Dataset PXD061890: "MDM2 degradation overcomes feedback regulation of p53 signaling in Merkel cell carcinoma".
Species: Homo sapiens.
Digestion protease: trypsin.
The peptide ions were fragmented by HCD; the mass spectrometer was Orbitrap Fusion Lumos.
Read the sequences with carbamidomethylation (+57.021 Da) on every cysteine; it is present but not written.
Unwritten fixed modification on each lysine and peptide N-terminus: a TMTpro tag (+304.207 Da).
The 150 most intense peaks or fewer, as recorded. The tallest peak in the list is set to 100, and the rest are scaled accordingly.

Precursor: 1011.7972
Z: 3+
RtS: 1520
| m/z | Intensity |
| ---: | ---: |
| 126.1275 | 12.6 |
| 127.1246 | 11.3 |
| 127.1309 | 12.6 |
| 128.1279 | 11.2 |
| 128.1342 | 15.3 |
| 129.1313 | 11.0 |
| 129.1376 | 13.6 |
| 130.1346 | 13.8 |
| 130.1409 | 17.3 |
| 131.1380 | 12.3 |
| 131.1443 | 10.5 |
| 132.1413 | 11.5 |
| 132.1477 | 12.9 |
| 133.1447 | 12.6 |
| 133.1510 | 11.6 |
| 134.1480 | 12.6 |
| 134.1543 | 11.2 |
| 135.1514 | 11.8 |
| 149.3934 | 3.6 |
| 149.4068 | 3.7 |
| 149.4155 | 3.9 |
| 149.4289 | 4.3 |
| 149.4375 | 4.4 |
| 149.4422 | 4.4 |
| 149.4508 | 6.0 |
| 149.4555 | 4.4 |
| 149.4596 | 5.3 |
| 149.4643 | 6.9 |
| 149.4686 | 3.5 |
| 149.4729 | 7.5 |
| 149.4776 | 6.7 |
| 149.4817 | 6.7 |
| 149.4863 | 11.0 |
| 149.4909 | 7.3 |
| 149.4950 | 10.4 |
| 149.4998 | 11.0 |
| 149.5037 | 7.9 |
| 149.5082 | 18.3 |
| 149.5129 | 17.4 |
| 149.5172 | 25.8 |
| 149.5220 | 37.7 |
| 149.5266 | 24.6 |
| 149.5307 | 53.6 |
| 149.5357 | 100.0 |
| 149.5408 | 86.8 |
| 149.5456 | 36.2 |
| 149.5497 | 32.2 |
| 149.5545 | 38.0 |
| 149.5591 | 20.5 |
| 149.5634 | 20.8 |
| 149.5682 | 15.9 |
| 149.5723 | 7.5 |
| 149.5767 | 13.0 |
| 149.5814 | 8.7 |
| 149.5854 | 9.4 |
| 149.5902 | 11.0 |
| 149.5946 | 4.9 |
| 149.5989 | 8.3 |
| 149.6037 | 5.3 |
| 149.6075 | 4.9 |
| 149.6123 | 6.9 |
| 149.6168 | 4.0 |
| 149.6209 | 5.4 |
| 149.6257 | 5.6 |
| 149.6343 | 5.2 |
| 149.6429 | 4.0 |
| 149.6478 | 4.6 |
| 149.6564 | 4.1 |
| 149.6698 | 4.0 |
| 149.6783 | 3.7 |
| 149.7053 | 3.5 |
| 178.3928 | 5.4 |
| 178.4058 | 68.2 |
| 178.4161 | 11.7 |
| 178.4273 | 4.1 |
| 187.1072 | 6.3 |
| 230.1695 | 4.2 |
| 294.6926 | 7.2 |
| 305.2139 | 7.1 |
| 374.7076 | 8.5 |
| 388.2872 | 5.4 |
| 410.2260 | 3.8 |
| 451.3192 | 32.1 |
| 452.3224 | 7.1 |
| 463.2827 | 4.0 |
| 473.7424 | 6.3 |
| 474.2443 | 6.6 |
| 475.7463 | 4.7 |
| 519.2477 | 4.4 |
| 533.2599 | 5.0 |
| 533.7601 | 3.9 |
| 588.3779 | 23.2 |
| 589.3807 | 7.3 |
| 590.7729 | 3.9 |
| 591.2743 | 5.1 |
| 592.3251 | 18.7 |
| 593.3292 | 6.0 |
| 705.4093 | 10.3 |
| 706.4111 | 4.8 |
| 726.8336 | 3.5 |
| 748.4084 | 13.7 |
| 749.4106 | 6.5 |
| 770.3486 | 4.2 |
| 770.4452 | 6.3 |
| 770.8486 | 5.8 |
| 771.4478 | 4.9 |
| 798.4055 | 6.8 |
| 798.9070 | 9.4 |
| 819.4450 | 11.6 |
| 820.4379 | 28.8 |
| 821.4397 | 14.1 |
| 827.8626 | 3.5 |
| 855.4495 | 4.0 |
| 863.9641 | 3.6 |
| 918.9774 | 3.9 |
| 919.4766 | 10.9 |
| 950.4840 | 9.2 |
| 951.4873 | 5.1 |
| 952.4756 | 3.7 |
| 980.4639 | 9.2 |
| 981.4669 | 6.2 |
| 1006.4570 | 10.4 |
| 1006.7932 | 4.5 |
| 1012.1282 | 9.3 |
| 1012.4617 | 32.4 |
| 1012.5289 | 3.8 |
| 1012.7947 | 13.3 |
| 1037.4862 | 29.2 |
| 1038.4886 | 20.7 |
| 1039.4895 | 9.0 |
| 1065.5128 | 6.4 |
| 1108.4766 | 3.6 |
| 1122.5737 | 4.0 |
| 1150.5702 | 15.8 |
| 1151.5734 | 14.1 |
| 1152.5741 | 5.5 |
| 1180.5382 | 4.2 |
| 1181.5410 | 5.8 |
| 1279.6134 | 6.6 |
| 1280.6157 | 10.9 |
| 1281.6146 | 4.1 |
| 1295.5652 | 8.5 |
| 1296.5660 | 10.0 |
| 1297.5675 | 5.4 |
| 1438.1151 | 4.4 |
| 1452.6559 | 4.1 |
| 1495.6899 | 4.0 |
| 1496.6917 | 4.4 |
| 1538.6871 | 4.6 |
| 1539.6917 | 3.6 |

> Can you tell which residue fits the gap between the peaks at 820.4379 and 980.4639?
A difference of 160.0260 is observed; it matches cysteine (C) with carbamidomethylation, residue mass 160.0306.

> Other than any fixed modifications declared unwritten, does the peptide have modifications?
None to report.

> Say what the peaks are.
y1 = 451.3192 | b7 = 1037.4862 | b5 = 820.4379 | y2 = 588.3779 | b7 13C = 1038.4886 | b3 = 592.3251 | tag reporter = 130.1409 | b8 = 1150.5702 | tag reporter = 128.1342 | b8 13C = 1151.5734 | b5 13C = 821.4397 | tag reporter = 130.1346 | y3 = 748.4084 | tag reporter = 129.1376 | tag reporter = 132.1477 | tag reporter = 127.1309 | tag reporter = 126.1275 | tag reporter = 134.1480 | tag reporter = 133.1447 | tag reporter = 131.1380 | tag reporter = 135.1514 | y4 = 819.4450 | tag reporter = 133.1510 | tag reporter = 132.1413 | tag reporter = 127.1246 | tag reporter = 134.1543 | tag reporter = 128.1279 | tag reporter = 129.1313 | tag reporter = 131.1443 | b4 = 705.4093 | y8 13C = 1296.5660 | b6 = 980.4639 | y5 = 950.4840 | b7 13C2 = 1039.4895 | y8 = 1295.5652 | y3++ = 374.7076 | y2 13C = 589.3807 | y2++ = 294.6926 | y1 13C = 452.3224 | cleaved tag = 305.2139 | b9 = 1279.6134 | y3 13C = 749.4106 | y6 = 1065.5128 | b6 13C = 981.4669 | b3 13C = 593.3292 | y7 13C = 1181.5410 | b8 13C2 = 1152.5741 | y8 13C2 = 1297.5675 | y7++ 13C = 591.2743 | y5 13C = 951.4873 | y6++ = 533.2599 | b4 13C = 706.4111 | y5++ = 475.7463 | y11 = 1538.6871 | b11 13C = 1496.6917 | y7 = 1180.5382 | b2 = 463.2827 | b11 = 1495.6899 | a8 = 1122.5737 | y7++ = 590.7729 | y6++ 13C = 533.7601 | y4++ = 410.2260 | a6 = 952.4756 | y11 13C = 1539.6917

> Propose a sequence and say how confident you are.
GTELDCGIETDSGVDDDMACHK
Confidence: almost certain

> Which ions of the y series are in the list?
y1, y2, y3, y4, y5, y6, y7, y8 and y11.

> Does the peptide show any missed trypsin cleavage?
No, none.